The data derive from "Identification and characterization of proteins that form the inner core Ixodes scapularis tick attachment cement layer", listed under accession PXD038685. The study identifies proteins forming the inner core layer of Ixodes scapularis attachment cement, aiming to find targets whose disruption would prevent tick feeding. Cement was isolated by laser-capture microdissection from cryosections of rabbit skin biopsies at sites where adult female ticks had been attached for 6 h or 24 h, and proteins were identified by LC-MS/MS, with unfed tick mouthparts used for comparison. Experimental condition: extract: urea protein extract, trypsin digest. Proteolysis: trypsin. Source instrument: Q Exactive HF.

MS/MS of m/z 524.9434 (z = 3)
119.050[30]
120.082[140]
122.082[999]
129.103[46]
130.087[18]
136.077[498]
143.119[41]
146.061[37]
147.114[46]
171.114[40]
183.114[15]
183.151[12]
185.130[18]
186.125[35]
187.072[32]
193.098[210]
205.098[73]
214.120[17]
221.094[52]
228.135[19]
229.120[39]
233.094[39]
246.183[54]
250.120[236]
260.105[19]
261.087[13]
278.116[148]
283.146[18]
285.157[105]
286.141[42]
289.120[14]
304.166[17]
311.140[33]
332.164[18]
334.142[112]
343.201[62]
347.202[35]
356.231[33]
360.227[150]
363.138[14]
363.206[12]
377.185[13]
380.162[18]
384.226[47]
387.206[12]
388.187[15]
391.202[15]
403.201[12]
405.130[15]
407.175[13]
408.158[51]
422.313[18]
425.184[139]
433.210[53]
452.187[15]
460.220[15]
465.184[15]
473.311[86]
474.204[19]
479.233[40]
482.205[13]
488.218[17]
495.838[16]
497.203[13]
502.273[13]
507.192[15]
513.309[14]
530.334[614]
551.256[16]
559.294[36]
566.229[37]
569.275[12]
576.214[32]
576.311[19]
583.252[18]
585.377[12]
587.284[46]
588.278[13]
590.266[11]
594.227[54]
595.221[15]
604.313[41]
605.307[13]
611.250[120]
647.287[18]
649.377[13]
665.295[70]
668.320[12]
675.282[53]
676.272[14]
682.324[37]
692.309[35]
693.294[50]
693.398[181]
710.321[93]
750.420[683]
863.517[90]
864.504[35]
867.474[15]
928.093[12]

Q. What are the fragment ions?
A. 147.114 y(1), 246.183 y(2), 360.227 y(3), 473.311 y(4), 530.334 y(5), 693.398 y(6), 347.202 y(6)(2+), 750.420 y(7), 278.116 b(2), 425.184 b(3), 482.205 b(4), 611.250 b(5), 710.321 b(6), 129.103 y(1)-H2O, 130.087 y(1)-NH3, 343.201 y(3)-NH3, 513.309 y(5)-NH3, 260.105 b(2)-H2O, 261.087 b(2)-NH3, 407.175 b(3)-H2O, 408.158 b(3)-NH3, 465.184 b(4)-NH3, 594.227 b(5)-NH3, 692.309 b(6)-H2O, 693.294 b(6)-NH3, 250.120 a(2), 583.252 a(5), 682.324 a(6), 143.119 int. LG-CO, 171.114 int. LG, 186.125 int. NV-CO, 187.072 int. GE, 193.098 int. GY-CO, 205.098 int. FG, 214.120 int. NV, 221.094 int. GY, 228.135 int. LN, 229.120 int. EV, 283.146 int. YF-CO, 285.157 int. GLN, 286.141 int. GEV, 311.140 int. YF, 334.142 int. FGE, 384.226 int. GLNV, 391.202 int. LGYG, 433.210 int. FGEV, 497.203 int. YFGE, 120.082 immonium F, 136.077 immonium Y

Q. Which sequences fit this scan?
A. NYFGEVLGYGLNVK
Match probability: 0.99
Competing matches: none